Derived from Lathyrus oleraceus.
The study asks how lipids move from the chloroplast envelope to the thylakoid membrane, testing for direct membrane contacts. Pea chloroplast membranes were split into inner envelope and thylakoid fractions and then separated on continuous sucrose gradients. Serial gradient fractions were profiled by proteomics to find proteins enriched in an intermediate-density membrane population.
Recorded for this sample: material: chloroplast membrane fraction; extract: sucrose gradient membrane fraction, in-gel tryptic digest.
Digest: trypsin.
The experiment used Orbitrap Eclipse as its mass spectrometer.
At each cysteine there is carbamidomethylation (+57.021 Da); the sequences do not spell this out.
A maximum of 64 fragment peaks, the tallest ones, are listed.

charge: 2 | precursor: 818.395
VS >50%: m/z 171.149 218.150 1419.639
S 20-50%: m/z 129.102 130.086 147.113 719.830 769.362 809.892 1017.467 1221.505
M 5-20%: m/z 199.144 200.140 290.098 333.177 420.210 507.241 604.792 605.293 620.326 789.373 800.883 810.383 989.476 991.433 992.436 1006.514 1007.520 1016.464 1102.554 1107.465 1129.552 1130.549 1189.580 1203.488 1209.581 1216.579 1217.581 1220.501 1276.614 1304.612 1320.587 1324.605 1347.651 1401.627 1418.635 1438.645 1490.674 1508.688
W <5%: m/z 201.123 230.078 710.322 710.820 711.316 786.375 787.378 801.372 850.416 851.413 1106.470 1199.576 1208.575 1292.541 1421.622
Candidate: VVNDSDRTELSSDAK [confident, 99%]
Formula: C65H110N20O29
Monoisotopic mass: 1634.7748 Da
Source protein: AT1G65230-like protein (KIW84_033412, A0A9D4XWK2)
Location: 82-96
Species: Pisum sativum
Measured neutral mass: 1634.775 Da
Peak annotations: 129.102 y1-H2O | 130.086 y1-NH3 | 147.113 y1 | 171.149 a2 | 199.144 b2 | 200.140 y2-H2O | 201.123 y2-NH3 | 218.150 y2 | 230.078 internal-ND | 290.098 internal-SSD | 333.177 y3 | 420.210 y4 | 507.241 y5 | 604.792 y11^2+ | 620.326 y6 | 710.322 y13-H2O^2+ | 710.820 y13-NH3^2+ | 711.316 y13-NH3^2+ M+1 | 786.375 b7 | 787.378 b7 M+1 | 850.416 y8 | 851.413 y8 M+1 | 1006.514 y9 | 1016.464 b9 | 1129.552 b10 | 1208.575 y11 | 1216.579 b11 | 1418.635 b13 | 1419.639 y13-H2O